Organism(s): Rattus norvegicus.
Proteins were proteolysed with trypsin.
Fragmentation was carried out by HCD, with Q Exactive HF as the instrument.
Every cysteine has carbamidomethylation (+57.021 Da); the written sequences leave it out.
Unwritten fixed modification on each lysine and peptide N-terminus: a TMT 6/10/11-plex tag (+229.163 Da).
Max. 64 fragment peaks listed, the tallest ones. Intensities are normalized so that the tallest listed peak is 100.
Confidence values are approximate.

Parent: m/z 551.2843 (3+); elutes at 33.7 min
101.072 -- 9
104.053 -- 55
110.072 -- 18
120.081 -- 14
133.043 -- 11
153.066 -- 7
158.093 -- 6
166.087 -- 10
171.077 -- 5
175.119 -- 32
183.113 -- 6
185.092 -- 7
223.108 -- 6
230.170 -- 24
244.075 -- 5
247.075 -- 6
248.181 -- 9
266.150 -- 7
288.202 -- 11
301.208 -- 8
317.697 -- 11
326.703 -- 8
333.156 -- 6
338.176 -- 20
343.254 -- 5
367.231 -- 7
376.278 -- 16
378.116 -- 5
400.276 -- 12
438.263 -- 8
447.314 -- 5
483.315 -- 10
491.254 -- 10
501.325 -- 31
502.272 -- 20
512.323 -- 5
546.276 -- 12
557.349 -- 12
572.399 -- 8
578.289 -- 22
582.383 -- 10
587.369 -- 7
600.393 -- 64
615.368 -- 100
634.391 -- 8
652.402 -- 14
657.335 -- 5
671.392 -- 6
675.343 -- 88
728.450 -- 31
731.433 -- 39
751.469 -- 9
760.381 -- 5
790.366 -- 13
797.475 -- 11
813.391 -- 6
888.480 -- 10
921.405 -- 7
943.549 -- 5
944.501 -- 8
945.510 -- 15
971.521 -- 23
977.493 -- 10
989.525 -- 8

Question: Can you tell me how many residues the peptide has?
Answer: Its length is 13 residues.

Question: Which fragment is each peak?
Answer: y1 +R at 175.119, y4 +STQ at 491.254, y5 +S at 578.289, y6 +P at 675.343, y6²⁺ at 338.176, y7 +D at 790.366, y8 +M at 921.405, b1 +A at 301.208, b2 +V at 400.276, b3 +T at 501.325, b4 +V at 600.393, b5 +M at 731.433, b7 +MD at 977.493, y1-NH3 at 158.093, y6-H2O at 657.335, b3-H2O at 483.315, b4-H2O at 582.383, a4 at 572.399, int. PS at 185.092, int. MD at 247.075, int. MMD at 378.116, immonium Q at 101.072, immonium M at 104.053, cleaved tag at 230.170

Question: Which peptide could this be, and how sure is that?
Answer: AVTVMMDPSSTQR
Estimated confidence: high

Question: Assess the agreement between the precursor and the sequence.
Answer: We calculate m/z 551.2830, so the error is +2.3 ppm.

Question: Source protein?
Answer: Exportin-5 (Xpo5, A0A8I6AKL8), residues 16 to 28; it is shared, with other genes numbering 1.